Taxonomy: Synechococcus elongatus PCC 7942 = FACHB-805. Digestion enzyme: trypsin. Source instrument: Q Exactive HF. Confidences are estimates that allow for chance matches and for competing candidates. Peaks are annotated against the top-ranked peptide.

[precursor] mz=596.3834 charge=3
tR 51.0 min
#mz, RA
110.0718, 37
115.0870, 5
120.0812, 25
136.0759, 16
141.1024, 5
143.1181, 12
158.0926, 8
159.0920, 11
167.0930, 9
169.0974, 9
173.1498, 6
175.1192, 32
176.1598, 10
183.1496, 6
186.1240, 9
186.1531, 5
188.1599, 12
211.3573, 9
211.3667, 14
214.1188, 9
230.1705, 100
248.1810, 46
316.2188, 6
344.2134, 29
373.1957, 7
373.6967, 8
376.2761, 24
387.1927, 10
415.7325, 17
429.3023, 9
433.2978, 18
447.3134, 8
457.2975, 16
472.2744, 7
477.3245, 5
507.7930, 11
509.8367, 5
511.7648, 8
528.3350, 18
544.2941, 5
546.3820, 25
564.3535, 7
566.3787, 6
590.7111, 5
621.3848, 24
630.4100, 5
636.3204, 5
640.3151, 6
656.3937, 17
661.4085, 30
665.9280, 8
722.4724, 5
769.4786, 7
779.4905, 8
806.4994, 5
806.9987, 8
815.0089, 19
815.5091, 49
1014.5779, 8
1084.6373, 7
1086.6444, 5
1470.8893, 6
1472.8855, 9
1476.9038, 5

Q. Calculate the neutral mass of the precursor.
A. 1786.128 Da, the result of (m/z minus 1.00728) times 3.

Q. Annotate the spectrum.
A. [(376.2761, "y1 +K(+229.16)"), (433.2978, "y2 +G"), (546.3820, "y3 +L"), (661.4085, "y4 +D"), (509.8367, "y5 2+ +K(+229.16)"), (566.3787, "y6 2+ +I"), (630.4100, "y7 2+ +Q"), (665.9280, "y8 2+ +A"), (722.4724, "y9 2+ +L"), (344.2134, "b1 +(+229.16)-N"), (457.2975, "b2 +L"), (528.3350, "b3 +A"), (656.3937, "b4 +Q"), (769.4786, "b5 +I"), (621.3848, "b7 2+ +K(+229.16)D"), (316.2188, "a1"), (429.3023, "a2"), (590.7111, "p-NH3 3+"), (230.1705, "intact tag")]

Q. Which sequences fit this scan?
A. (+229.16)-NLAQIK(+229.16)DLGK(+229.16) [almost certain, 99%]